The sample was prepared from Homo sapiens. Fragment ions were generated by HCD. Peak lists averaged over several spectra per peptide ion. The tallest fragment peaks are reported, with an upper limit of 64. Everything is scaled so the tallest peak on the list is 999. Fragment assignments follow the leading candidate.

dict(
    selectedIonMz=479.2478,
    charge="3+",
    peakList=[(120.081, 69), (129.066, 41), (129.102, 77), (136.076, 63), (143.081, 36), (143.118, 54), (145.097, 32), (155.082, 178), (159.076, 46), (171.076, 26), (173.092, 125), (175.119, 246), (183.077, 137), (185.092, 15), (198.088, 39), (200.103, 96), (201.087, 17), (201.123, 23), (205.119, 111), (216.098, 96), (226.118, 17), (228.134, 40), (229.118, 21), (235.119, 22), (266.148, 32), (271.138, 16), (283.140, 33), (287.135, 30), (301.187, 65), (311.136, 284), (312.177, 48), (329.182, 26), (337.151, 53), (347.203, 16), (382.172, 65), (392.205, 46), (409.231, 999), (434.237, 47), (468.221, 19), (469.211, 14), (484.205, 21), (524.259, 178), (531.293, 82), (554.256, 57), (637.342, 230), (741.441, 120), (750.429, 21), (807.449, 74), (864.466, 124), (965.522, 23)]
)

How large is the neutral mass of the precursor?
Result 1434.722 Da; calc: (m/z − 1.00728) × 3.

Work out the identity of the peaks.
175.119	y1 +R
312.177	y2 +H
409.231	y3 +P
205.119	y3^2
524.259	y4 +D
637.342	y5 +I
750.429	y6 +I
807.449	y7 +G
864.466	y8 +G
965.522	y9 +T
201.087	b2 +EA
392.205	y3-NH3
183.077	b2-H2O
311.136	b3-H2O
382.172	b4-H2O
554.256	b6-H2O
173.092	a2
143.081	int(AA)
159.076	int(TG)
198.088	int(TGG-H2O)
200.103	int(AQ)
201.123	int(ID-CO)
216.098	int(TGG)
228.134	int(GGI)
229.118	int(ID)
235.119	int(PH)
271.138	int(AQA)
287.135	int(ATGG)
329.182	int(TGGI)

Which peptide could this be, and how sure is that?
EAQAATGGIIDPHR [99%]

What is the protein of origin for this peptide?
Desmoplakin (DSP, P15924), residues 2050 to 2063.

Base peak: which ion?
The peak at m/z 409.231 is y3: the last 3 residues (PHR), charge 1+.

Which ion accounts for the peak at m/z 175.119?
The peak at m/z 175.119 is assigned to y1, which represents the last residue (R), charge 1+.

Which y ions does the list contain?
y1, y2, y3, y4, y5, y6, y7, y8 and y9.